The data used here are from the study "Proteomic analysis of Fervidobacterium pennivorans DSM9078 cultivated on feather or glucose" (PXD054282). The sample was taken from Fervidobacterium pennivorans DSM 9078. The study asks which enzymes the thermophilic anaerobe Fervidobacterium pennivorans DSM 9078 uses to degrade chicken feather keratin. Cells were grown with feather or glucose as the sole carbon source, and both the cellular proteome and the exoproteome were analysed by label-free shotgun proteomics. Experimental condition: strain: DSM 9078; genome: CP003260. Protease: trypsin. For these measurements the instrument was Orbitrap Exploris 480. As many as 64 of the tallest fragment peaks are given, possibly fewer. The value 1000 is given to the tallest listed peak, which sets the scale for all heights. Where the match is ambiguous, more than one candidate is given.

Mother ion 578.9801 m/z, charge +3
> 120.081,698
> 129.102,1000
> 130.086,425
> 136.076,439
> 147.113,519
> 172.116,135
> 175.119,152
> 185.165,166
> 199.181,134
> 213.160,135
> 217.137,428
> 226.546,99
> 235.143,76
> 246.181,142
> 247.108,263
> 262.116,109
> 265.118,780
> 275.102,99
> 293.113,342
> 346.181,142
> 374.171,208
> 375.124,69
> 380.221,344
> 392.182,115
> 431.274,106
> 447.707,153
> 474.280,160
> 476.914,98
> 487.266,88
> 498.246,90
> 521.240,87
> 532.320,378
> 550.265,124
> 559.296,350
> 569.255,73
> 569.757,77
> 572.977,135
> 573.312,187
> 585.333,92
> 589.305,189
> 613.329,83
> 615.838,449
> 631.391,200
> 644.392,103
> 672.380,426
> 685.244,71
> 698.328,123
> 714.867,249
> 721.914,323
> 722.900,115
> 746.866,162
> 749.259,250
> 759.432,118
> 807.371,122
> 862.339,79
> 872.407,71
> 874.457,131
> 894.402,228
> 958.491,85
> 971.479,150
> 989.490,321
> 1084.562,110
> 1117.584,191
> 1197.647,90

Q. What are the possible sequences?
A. EYVLLKDDEREVVK
ID confidence: near certain
Also possible: none close

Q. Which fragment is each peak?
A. 129.10 -> y1-H2O, 130.09 -> y1-NH3, 136.08 -> immonium Y, 147.11 -> y1, 185.17 -> VL-CO internal, 213.16 -> VL internal, 246.18 -> y2, 265.12 -> a2, 275.10 -> b2-H2O, 293.11 -> b2, 374.17 -> b3-H2O, 380.22 -> y6 2+, 392.18 -> b3, 559.30 -> y9 2+, 572.98 -> precursor-H2O 3+, 573.31 -> precursor-H2O 3+ M+1, 615.84 -> y10 2+, 672.38 -> y11 2+, 721.91 -> y12 2+, 759.43 -> y6, 874.46 -> y7, 958.49 -> b8-H2O, 971.48 -> y8-H2O, 989.49 -> y8, 1117.58 -> y9

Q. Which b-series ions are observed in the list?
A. b2 and b3.

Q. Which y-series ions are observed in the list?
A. y1, y2, y6, y7, y8, y9, y10, y11 and y12.

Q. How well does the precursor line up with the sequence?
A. Error in ppm: -0.9 (calculated m/z 578.9806).

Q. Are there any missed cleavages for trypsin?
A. Count: 2. Location: after K6 and R10.